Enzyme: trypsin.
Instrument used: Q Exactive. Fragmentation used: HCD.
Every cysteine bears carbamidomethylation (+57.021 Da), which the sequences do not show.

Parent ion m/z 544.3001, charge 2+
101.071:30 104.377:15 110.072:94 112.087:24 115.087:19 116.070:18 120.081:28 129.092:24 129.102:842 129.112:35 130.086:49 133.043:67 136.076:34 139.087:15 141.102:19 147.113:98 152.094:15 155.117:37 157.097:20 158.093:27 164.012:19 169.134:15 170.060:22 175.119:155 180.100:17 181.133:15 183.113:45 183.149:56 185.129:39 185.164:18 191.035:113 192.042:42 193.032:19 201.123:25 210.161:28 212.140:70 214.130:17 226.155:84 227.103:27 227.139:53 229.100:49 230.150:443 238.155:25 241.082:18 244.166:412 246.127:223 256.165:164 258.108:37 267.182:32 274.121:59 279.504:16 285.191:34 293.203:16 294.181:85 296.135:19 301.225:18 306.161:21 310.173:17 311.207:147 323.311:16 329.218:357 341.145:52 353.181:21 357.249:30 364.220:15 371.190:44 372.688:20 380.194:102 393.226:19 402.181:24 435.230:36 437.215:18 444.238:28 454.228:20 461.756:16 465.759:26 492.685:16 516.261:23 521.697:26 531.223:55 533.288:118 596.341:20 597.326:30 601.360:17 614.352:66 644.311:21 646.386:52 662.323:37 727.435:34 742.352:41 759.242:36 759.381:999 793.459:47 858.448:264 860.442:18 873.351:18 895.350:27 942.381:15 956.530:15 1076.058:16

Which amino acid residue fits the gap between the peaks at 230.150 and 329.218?
For a gap of 99.068, the match is valine (V), with residue mass 99.068.

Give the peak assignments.
- immonium R-17, 112.087
- immonium R, 129.112
- y1-17, 158.093
- y1, 175.119
- b2-18, 212.140
- internal PE, 227.103
- b2, 230.150
- a3, 301.225
- y2, 306.161
- b3-18, 311.207
- b3, 329.218
- internal PEN, 341.145
- y6-18^2, 371.190
- y6^2, 380.194
- internal PENI, 454.228
- y4-17, 516.261
- y4, 533.288
- y5-18, 644.311
- y5, 662.323
- y6-17, 742.352
- y6, 759.381
- y7, 858.448

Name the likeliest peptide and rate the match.
#1 TKVPENIMR | confident, 99%

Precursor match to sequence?
The calculated m/z is 544.3001, so the error is +0.1 ppm.